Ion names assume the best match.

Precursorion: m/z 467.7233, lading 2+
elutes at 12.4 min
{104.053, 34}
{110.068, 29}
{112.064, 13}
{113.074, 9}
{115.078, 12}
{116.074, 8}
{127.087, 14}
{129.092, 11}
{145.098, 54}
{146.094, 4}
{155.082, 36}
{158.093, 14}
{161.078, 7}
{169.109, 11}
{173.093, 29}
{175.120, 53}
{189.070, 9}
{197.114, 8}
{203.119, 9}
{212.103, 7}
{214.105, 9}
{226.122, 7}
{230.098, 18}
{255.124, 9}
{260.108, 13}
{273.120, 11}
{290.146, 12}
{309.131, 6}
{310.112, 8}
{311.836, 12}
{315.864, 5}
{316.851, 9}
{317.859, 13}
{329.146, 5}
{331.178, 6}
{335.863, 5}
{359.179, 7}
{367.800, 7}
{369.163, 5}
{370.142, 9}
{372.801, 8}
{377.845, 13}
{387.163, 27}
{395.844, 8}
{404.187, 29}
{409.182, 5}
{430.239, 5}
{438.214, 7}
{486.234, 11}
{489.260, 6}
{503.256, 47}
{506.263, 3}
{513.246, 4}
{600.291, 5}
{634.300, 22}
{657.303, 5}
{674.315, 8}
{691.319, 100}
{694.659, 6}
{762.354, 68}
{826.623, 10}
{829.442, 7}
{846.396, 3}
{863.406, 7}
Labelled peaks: 175.120: y1 +R; 290.146: y2 +D; 404.187: y3 +N; 503.256: y4 +V; 634.300: y5 +M; 691.319: y6 +G; 762.354: y7 +A; 863.406: y8 +T; 173.093: b2 +AT; 158.093: y1-NH3; 273.120: y2-NH3; 387.163: y3-NH3; 486.234: y4-NH3; 155.082: b2-H2O; 226.122: b3-H2O; 513.246: b6-H2O; 145.098: a2; 189.070: internal GM; 260.108: internal AGM; 329.146: internal VND; 104.053: imm(M)
Peptide matches:
1. ATAGMVNDR	99%
Mods: none | Precursor error: -1.9 ppm | Intensity explained: 62% | Backbone bonds with an ion: 8 of 8 | Taxon: Corynebacterium glutamicum | Order not shown by the fragments: none

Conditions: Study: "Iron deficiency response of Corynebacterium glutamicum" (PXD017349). Taxonomy: Corynebacterium glutamicum ATCC 13032. Sample details: strain: ATCC 13032; genotype: wild type; material: cells; medium: glucose minimal medium; time: late exponential phase; treatment: regular iron; dose: 36 µM iron. Digest: trypsin. Measurements were performed with TripleTOF 6600 as the instrument.